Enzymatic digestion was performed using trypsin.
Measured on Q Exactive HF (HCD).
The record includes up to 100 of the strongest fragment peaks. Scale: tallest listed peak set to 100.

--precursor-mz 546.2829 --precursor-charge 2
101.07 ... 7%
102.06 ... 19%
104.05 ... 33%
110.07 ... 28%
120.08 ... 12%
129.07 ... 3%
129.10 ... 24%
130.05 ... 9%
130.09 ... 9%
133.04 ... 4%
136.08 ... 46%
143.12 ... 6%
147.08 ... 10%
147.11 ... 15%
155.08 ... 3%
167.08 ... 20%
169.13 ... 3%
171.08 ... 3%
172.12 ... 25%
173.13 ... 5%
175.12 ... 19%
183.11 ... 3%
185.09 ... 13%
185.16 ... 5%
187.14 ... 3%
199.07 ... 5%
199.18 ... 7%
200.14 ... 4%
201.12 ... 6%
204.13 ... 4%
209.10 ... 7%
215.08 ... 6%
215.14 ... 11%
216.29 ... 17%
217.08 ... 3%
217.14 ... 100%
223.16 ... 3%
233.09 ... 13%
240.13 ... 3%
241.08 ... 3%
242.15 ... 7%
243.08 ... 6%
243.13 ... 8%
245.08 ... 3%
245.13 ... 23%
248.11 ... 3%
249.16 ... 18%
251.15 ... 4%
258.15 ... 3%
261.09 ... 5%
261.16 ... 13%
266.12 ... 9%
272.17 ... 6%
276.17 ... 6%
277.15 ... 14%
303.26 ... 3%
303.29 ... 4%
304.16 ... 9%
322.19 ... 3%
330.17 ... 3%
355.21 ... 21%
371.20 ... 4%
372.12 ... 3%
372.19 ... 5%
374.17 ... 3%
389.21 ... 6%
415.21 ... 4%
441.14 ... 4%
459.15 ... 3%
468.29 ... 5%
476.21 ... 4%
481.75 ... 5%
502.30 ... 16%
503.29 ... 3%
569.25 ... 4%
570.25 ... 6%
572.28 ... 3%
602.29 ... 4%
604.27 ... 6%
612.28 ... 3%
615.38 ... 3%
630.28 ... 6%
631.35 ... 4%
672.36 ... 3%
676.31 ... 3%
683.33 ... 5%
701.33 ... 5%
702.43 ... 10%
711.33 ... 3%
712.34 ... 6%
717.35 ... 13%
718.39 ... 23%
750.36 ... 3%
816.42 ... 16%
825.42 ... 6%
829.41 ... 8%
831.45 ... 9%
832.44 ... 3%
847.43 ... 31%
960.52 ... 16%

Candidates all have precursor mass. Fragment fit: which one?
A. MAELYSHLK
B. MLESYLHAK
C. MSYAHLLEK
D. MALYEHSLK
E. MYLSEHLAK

The answer is B. A count of matched b and y ions gives 2 for A, 9 for B, 3 for C, 2 for D and 3 for E.

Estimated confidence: 99%
Peak identities: 102.06 is immonium E, 104.05 is immonium M, 110.07 is immonium H, 129.10 is y1-H2O, 130.09 is y1-NH3, 136.08 is immonium Y, 147.11 is y1, 200.14 is y2-H2O, 201.12 is y2-NH3, 217.14 is a2, 245.13 is b2, 322.19 is LHA internal, 330.17 is LES internal, 355.21 is y3, 374.17 is b3, 415.21 is y7-H2O++, 468.29 is y4, 631.35 is y5, 718.39 is y6, 829.41 is y7-H2O, 847.43 is y7, 960.52 is y8